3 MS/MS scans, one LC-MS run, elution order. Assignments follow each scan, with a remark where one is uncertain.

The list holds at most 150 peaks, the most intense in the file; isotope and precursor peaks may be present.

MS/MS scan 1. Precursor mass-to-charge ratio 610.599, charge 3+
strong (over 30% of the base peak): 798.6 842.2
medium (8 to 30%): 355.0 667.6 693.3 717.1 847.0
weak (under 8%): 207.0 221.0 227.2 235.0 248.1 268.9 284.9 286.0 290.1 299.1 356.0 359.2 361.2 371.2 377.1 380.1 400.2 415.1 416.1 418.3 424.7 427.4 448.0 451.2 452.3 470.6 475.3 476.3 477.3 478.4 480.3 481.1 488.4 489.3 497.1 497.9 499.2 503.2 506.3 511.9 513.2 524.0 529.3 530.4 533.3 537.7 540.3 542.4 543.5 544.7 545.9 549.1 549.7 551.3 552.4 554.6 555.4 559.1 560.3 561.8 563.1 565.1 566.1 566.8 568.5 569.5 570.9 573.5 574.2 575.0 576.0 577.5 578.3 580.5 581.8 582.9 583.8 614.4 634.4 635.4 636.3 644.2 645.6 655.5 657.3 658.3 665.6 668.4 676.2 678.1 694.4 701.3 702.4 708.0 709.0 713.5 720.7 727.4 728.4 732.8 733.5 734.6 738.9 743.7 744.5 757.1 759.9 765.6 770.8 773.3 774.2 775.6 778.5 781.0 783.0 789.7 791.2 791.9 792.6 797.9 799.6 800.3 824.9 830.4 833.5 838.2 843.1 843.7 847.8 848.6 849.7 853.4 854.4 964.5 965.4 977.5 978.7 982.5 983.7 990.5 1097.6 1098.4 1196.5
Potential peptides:
1) FSYVHVDEC(+57.02)GC(+57.02)VETK, 0.99
Matched intensity: 54% | Stretches of unproven order: F1-S2, H5-V6, D7-E8, T14-K15
Annotated peaks:
235.0  b2
248.1  y2
359.2  y3-H2O
377.1  y3
427.4  y7++
476.3  y4
477.3  y4 13C
489.3  b8++
560.3  b9-H2O++
569.5  b9++
636.3  y5
667.6  y11++
693.3  y6
694.4  y6 13C
717.1  y12++
733.5  b6
734.6  b6 13C
791.9  b13++
798.6  y13++
842.2  y14++ or b14++
853.4  y7
854.4  y7 13C
977.5  b8

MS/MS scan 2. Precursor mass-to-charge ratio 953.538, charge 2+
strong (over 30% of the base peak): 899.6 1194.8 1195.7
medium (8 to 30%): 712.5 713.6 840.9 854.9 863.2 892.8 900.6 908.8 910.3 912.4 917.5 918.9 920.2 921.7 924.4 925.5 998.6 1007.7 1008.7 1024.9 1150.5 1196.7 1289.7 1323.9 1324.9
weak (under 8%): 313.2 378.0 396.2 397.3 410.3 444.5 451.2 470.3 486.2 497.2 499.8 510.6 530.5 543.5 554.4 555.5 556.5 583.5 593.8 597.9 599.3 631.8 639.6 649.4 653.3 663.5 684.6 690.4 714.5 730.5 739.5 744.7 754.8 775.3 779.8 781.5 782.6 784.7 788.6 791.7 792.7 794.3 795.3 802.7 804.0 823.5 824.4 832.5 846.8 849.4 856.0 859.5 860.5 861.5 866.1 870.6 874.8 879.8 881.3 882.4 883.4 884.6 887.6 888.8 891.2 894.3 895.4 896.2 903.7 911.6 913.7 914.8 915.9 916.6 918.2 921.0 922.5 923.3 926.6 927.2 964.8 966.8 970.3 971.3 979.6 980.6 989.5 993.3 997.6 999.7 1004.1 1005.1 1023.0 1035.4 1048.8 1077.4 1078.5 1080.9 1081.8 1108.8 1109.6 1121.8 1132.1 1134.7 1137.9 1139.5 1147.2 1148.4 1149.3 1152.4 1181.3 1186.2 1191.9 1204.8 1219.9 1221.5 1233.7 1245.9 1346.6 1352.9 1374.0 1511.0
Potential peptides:
1) LLLGWEPVVPLEEGLNK, 0.90
Matched intensity: 32% | From protein: UDP-glucuronic acid decarboxylase 1 (UXS1, E1BV28) | Residues: 371-387 | Protein's organism: Gallus gallus | Stretches of unproven order: L3-W5, P7-V8, P10-K17
Annotated peaks:
712.5  b6
781.5  a7
840.9  y15++
899.6  y8
900.6  y8 13C
980.6  y9-H2O
998.6  y9
999.7  y9 13C
1007.7  b9
1008.7  b9 13C
1194.8  y11
1195.7  y11 13C
1323.9  y12

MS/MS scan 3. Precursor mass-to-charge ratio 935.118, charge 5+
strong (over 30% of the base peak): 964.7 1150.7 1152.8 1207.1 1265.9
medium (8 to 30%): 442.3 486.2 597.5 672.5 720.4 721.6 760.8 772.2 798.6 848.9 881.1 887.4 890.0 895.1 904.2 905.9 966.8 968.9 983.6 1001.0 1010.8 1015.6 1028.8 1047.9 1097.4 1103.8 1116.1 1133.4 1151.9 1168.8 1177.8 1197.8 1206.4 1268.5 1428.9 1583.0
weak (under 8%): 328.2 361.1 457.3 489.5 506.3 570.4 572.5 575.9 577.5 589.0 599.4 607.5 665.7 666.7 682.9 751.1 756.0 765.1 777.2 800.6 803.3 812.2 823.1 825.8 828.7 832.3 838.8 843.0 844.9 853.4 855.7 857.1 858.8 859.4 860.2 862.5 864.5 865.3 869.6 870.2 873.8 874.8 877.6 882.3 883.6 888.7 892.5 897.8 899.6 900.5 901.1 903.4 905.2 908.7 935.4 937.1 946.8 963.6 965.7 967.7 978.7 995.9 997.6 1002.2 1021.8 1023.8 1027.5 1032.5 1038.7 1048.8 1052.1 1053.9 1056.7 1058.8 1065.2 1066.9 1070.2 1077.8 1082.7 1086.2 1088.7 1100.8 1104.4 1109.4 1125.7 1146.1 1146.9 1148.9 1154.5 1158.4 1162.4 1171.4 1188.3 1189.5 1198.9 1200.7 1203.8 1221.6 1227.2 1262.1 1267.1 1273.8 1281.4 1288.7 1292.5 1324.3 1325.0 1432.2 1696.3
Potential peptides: no reliable match

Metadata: Species: Gallus gallus. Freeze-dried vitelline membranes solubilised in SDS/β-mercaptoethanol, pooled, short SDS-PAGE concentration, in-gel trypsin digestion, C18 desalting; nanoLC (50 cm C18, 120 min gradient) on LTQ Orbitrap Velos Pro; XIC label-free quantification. Sample details: strain: Lohmann Tradition laying hens; material: egg vitelline membrane; time: 28 days storage; treatment: storage at 4 °C. Proteolysis was carried out with trypsin. Spectra were acquired on LTQ Orbitrap Velos. Expect fragment mass errors of up to 0.5 m/z.